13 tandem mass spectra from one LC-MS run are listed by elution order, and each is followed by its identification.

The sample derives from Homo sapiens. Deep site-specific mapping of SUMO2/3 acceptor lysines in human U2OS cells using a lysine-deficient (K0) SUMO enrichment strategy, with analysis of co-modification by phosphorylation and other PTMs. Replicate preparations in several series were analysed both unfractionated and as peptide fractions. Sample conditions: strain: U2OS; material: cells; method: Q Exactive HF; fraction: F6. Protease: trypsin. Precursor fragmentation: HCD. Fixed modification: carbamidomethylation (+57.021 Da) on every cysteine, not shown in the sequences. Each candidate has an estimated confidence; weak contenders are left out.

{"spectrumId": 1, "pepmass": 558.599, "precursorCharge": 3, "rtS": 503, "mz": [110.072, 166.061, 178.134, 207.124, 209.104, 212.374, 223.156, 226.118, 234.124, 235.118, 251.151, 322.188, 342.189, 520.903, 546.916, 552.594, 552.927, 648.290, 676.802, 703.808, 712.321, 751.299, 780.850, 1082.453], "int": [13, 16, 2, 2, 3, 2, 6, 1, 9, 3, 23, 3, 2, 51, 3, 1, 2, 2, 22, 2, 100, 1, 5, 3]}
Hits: {"IHAGGRPYACAQCGR": "highly likely"}
Share of listed intensity explained: 87%
Peak labels: y6 (751.299); y9 (1082.453); y11^2 (648.290); y12^2 (676.802); y13^2 (712.321); y14^2 (780.850); y14^3 (520.903); b2 (251.151); b3 (322.188); y13-NH3^2 (703.808); a2 (223.156); p-H2O^3 (552.594); p-NH3^3 (552.927); int HA (209.104); int AGGR (342.189); imm H (110.072)

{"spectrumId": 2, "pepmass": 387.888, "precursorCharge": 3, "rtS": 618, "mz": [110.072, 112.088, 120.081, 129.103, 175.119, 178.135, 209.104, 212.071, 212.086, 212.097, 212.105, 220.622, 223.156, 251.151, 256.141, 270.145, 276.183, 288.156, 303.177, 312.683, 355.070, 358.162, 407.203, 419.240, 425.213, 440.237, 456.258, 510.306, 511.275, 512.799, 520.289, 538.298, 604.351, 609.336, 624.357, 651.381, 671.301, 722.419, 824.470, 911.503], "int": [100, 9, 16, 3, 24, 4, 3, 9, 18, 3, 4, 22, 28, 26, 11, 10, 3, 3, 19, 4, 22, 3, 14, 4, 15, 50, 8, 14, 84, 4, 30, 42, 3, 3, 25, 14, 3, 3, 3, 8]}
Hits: {"HISSLIAHQR": "almost certain"}
Share of listed intensity explained: 86%
Species: Homo sapiens
Peak labels: y1 (175.119); y2 (303.177); y3 (440.237); y3^2 (220.622); y4 (511.275); y4^2 (256.141); y5 (624.357); y5^2 (312.683); y7 (824.470); y8 (911.503); y8^2 (456.258); y9^2 (512.799); b2 (251.151); b4 (425.213); b5 (538.298); b6 (651.381); b7 (722.419); y3-NH3^2 (212.105); b4-H2O (407.203); b5-H2O (520.289); a2 (223.156); a5 (510.306); int AH (209.104); int ISS-H2O (270.145); int ISS (288.156); imm H (110.072); imm R-NH3 (112.088)

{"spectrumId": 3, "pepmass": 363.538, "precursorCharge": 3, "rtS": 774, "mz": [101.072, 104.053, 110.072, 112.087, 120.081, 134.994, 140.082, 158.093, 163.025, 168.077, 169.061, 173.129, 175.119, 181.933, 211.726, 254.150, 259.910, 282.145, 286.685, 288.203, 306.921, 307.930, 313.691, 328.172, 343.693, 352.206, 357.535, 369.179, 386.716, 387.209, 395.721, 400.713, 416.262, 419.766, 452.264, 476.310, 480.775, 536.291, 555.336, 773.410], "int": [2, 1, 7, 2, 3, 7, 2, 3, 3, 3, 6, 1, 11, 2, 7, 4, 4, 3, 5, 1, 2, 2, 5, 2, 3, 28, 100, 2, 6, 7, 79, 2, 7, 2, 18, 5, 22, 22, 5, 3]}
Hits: {"QGLSMRQIR": "almost certain"}
Share of listed intensity explained: 80%
Peak labels: y1 (175.119); y2 (288.203); y3 (416.262); y4^2 (286.685); y5^2 (352.206); y6^2 (395.721); y7^2 (452.264); y8^2 (480.775); y4-NH3 (555.336); y5-NH3^2 (343.693); y6-NH3 (773.410); y6-H2O^2 (386.716); y6-NH3^2 (387.209); b2-H2O (168.077); b2-NH3 (169.061); b3-NH3 (282.145); b4-NH3 (369.179); b6-H2O^2 (328.172); a1 (101.072); a2 (158.093); p-H2O^3 (357.535); imm M (104.053); imm R-NH3 (112.087)

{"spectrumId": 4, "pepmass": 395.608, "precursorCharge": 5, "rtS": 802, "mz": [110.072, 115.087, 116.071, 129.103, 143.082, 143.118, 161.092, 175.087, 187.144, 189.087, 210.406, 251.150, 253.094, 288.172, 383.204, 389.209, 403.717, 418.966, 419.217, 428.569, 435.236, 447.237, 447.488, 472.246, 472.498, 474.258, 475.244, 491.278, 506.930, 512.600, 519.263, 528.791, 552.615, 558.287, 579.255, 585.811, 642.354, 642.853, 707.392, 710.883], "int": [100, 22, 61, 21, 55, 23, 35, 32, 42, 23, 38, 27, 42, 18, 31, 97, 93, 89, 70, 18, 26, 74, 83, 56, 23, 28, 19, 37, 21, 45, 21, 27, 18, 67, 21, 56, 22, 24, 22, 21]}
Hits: {"STLHDHLNLHSGARPYR": "almost certain"}
Share of listed intensity explained: 43%
Species: Homo sapiens
Peak labels: y3 (435.236); y7^2 (403.717); y8^2 (472.246); y9^2 (528.791); y10^2 (585.811); y11^2 (642.354); y11^3 (428.569); y12^2 (710.883); y12^3 (474.258); y13^3 (512.600); y14^3 (558.287); b2 (189.087); a2 (161.092); int LH (251.150); int HD (253.094); imm H (110.072); y11^2 isotope (642.853)

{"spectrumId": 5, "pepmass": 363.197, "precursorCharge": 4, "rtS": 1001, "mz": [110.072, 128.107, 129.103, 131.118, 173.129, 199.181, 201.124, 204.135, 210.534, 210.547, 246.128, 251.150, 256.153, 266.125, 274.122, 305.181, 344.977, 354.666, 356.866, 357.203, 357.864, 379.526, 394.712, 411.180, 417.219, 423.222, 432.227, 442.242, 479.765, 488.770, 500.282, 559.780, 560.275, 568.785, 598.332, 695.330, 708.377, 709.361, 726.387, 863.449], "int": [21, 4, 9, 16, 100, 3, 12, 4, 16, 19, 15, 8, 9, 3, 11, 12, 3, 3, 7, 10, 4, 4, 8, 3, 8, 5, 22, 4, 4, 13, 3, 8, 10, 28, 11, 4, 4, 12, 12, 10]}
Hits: {"SLLCIHQGVHTGK": "almost certain"}
Share of listed intensity explained: 77%
Species: Homo sapiens
Peak labels: y2 (204.135); y3 (305.181); y4 (442.242); y6 (598.332); y7 (726.387); y8 (863.449); y8^2 (432.227); y9^2 (488.770); y10^2 (568.785); y10^3 (379.526); y11^3 (417.219); b2 (201.124); y1-H2O (129.103); y7-H2O (708.377); y7-NH3 (709.361); y8-H2O^2 (423.222); y9-H2O^2 (479.765); y10-H2O^2 (559.780); y10-NH3^2 (560.275); a2 (173.129); int LC-CO (246.128); int IH (251.150); int HQ (266.125); int LC (274.122); int CIH (411.180); imm H (110.072)

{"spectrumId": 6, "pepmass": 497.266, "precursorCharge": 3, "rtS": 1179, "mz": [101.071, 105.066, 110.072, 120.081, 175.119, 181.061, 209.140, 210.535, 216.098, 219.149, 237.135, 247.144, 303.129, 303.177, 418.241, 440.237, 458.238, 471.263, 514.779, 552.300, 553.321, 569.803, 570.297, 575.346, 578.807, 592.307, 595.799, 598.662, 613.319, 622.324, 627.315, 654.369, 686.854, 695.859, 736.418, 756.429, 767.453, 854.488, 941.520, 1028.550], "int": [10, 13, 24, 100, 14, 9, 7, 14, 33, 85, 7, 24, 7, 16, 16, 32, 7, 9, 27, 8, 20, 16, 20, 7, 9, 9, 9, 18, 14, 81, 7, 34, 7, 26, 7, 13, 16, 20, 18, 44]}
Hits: {"VFSQSSSLTLHQR": "almost certain"}
Share of listed intensity explained: 83%
Species: Homo sapiens
Peak labels: y1 (175.119); y2 (303.177); y3 (440.237); y4 (553.321); y5 (654.369); y6 (767.453); y7 (854.488); y8 (941.520); y8^2 (471.263); y9 (1028.550); y9^2 (514.779); y10^2 (578.807); y11^2 (622.324); y12^2 (695.859); b2 (247.144); y10-H2O^2 (569.803); y10-NH3^2 (570.297); y11-H2O^2 (613.319); y12-H2O^2 (686.854); a2 (219.149); int SQ (216.098); int SQS (303.129); imm Q (101.071); imm H (110.072); imm F (120.081)

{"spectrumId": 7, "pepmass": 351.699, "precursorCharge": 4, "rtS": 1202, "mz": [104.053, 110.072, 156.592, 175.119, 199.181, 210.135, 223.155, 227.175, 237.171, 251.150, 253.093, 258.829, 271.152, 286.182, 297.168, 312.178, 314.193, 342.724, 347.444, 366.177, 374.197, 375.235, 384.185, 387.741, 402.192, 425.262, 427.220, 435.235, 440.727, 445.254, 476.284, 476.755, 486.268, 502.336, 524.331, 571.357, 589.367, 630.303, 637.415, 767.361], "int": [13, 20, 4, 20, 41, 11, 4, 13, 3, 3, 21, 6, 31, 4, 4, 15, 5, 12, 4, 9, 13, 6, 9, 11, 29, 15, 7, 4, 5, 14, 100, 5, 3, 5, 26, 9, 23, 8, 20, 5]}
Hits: {"RNMIDHIVLHR": "almost certain"}
Share of listed intensity explained: 55%
Species: Homo sapiens
Peak labels: y1 (175.119); y2 (312.178); y2^2 (156.592); y3 (425.262); y4 (524.331); y5 (637.415); y6^2 (387.741); y6^3 (258.829); y7^2 (445.254); y7^3 (297.168); b2 (271.152); b3 (402.192); b5 (630.303); b6 (767.361); b6^2 (384.185); b7^2 (440.727); a3 (374.197); p-NH3^4 (347.444); int HI-CO (223.155); int HI (251.150); int DH (253.093); int IDH (366.177); imm M (104.053); imm H (110.072)

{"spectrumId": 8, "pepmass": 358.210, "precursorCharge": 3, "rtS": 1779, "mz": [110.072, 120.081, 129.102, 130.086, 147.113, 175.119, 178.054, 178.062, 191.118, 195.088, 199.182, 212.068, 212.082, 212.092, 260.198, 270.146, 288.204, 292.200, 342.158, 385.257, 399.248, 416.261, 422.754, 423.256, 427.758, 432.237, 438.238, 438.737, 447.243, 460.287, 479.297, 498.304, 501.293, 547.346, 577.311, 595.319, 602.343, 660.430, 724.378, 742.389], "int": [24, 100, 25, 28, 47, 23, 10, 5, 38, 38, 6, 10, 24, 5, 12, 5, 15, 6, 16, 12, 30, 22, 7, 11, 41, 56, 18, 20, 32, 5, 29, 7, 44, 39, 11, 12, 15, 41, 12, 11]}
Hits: {"AFGHISSLIK": "almost certain"}
Share of listed intensity explained: 57%
Species: Homo sapiens
Peak labels: y1 (147.113); y2 (260.198); y5 (547.346); y6 (660.430); y7^2 (399.248); y8^2 (427.758); y9^2 (501.293); y1-H2O (129.102); y1-NH3 (130.086); a2 (191.118); int GH (195.088); int FGH (342.158); imm H (110.072); imm F (120.081)

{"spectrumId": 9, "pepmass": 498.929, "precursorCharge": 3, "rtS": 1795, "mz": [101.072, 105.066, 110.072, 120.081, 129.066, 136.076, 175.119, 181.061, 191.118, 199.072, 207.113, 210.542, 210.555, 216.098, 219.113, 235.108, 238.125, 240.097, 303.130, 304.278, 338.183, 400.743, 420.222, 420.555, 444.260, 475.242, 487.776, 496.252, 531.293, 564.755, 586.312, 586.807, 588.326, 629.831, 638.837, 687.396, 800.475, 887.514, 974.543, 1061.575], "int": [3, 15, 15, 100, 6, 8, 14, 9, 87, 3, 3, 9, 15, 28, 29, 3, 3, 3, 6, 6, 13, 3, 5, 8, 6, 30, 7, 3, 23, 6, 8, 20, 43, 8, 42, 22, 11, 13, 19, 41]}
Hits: {"AFSQSSSLVLHYR": "almost certain"}
Share of listed intensity explained: 87%
Species: Homo sapiens
Peak labels: y1 (175.119); y2 (338.183); y3 (475.242); y3^2 (238.125); y4 (588.326); y5 (687.396); y6 (800.475); y6^2 (400.743); y7 (887.514); y7^2 (444.260); y8 (974.543); y8^2 (487.776); y9 (1061.575); y9^2 (531.293); y11^2 (638.837); b2 (219.113); y10-H2O^2 (586.312); y10-NH3^2 (586.807); y11-H2O^2 (629.831); a2 (191.118); int FS-CO (207.113); int SQ (216.098); int FS (235.108); int SQS (303.130); imm Q (101.072); imm H (110.072); imm F (120.081); imm Y (136.076)

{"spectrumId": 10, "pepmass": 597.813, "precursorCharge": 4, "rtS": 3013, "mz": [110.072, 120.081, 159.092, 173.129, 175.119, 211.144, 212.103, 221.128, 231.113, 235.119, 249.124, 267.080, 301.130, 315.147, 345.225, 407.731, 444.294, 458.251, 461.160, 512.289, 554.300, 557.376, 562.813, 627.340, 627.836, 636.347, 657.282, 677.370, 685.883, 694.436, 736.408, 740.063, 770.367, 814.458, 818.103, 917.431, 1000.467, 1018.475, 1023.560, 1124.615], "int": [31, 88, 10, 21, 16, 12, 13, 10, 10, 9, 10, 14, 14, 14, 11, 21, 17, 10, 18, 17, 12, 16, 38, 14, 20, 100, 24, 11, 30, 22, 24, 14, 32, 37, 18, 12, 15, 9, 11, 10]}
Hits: {"YHCPVLFTVFTNNTHIVAVR": "almost certain"}
Share of listed intensity explained: 76%
Species: Homo sapiens
Peak labels: y1 (175.119); y3 (345.225); y4 (444.294); y5 (557.376); y6 (694.436); y9^2 (512.289); y10 (1124.615); y10^2 (562.813); y11^2 (636.347); y12^2 (685.883); y13^2 (736.408); b2 (301.130); b3 (461.160); b5 (657.282); b6 (770.367); b7 (917.431); b8 (1018.475); y10-NH3^2 (554.300); y11-H2O^2 (627.340); y11-NH3^2 (627.836); y12-NH3^2 (677.370); b8-H2O (1000.467); int FT-CO (221.128); int FT-H2O (231.113); int FT (249.124); imm H (110.072); imm F (120.081)

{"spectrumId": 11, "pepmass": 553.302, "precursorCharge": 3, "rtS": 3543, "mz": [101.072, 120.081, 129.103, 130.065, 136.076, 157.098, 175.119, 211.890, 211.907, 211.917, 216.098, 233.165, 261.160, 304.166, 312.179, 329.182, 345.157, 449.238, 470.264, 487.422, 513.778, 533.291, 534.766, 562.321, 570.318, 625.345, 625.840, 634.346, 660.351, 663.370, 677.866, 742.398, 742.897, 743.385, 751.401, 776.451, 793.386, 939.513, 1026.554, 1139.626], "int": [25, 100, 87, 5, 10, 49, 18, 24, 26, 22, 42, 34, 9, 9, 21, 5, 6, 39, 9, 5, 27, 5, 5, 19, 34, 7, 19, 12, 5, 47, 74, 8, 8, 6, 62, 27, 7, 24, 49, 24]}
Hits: {"[Carbamyl]-LFSQLSYLTIHHR": "almost certain"}
Share of listed intensity explained: 84%
Species: Homo sapiens
Peak labels: y1 (175.119); y2 (312.179); y3 (449.238); y4 (562.321); y5 (663.370); y6 (776.451); y7 (939.513); y7^2 (470.264); y8 (1026.554); y8^2 (513.778); y9 (1139.626); y9^2 (570.318); y10^2 (634.346); y11^2 (677.866); y12^2 (751.401); b1 (157.098); b2 (304.166); b12^2 (742.398); y10-H2O^2 (625.345); y10-NH3^2 (625.840); a1 (129.103); int SQ (216.098); int SQL (329.182); imm Q (101.072); imm F (120.081); imm Y (136.076); b12^2 isotope (742.897)

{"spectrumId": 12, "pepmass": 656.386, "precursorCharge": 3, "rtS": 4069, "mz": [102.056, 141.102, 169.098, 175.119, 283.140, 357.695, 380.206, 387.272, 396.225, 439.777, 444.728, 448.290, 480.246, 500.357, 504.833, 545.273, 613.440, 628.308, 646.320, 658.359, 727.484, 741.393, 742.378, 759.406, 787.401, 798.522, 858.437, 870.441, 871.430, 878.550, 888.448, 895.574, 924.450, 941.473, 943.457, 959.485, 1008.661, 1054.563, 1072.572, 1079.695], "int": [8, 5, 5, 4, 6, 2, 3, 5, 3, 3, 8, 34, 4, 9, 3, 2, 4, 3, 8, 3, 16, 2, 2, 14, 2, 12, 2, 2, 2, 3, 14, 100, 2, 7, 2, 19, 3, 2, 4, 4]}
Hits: {"TPVFSNIEALPANLLLVR": "almost certain"}
Share of listed intensity explained: 92%
Species: Homo sapiens
Peak labels: y1 (175.119); y3 (387.272); y4 (500.357); y5 (613.440); y6 (727.484); y7 (798.522); y8 (895.574); y8^2 (448.290); y9 (1008.661); y9^2 (504.833); y10 (1079.695); b6 (646.320); b7 (759.406); b8 (888.448); b9 (959.485); b10 (1072.572); y8-NH3 (878.550); y8-NH3^2 (439.777); b6-H2O (628.308); b7-H2O (741.393); b7-NH3 (742.378); b8-H2O (870.441); b9-H2O (941.473); b10-H2O (1054.563); int PA-CO (141.102); int PA (169.098); int PAN (283.140); int LPAN (396.225); int PVFSN (545.273); int PVFSNI (658.359); imm E (102.056)

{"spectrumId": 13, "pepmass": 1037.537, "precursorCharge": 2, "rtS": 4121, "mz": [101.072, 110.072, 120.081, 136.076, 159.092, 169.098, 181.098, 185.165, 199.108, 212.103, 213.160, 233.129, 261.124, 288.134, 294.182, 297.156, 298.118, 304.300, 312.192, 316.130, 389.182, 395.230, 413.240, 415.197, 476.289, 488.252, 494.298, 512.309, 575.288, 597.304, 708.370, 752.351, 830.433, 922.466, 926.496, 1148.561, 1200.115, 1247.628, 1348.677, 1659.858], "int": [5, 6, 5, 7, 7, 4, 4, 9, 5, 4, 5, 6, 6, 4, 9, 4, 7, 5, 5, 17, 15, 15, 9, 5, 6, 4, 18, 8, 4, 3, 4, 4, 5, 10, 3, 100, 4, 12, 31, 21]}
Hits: {"EWVPTITVPEPFQMMIR": "highly likely"}
Share of listed intensity explained: 68%
Species: Homo sapiens
Peak labels: y7 (922.466); y9 (1148.561); y10 (1247.628); y11 (1348.677); y14 (1659.858); y14^2 (830.433); b2 (316.130); b3 (415.197); b8 (926.496); b2-H2O (298.118); b6-H2O (708.370); a2 (288.134); int PT-H2O (181.098); int PT (199.108); int PTI-H2O (294.182); int PTI (312.192); int PTIT (413.240); int PTITV (512.309); imm Q (101.072); imm F (120.081); imm W (159.092)